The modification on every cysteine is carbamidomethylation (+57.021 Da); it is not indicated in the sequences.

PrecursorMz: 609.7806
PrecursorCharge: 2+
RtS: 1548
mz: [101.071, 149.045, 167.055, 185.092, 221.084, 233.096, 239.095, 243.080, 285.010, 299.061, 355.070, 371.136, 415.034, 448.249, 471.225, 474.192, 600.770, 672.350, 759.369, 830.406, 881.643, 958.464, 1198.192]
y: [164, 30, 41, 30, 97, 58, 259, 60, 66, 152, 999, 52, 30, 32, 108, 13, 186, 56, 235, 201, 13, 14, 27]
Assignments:
* 448.249 = y4
* 759.369 = y7 +SSH
* 830.406 = y8 +A
* 958.464 = y9 +Q
* 471.225 = y9-NH3(2+)
* 243.080 = b2-H2O
* 371.136 = b3-H2O
* 233.096 = a2
* 600.770 = prec-H2O(2+)
* 101.071 = imm Q
Proposed sequence: EMQASSHATTR 99%
PTMs: none | Formula: C47H79N17O19S | Calculated monoisotopic mass: 1217.5459 Da | Precursor mass error: +0.6 ppm | Explained intensity: 38% | Cleavages seen: 4 of 10 | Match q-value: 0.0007 | Protein match: cyclic-guanylate-specific phosphodiesterase (PP_3435, Q88HC5) | Organism: Pseudomonas putida | Order taken from the database: E1-M2, S5-H7, A8-R11

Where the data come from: The biological material was derived from Pseudomonas putida KT2440. Experimental condition: strain: PaW85 (KT2440 isogenic); material: whole cells; genotype: wild type; medium: M9 glucose + casamino acids; time: mid-log phase. Digestion of the proteins employed trypsin. Mass spectrometer: LTQ Orbitrap XL.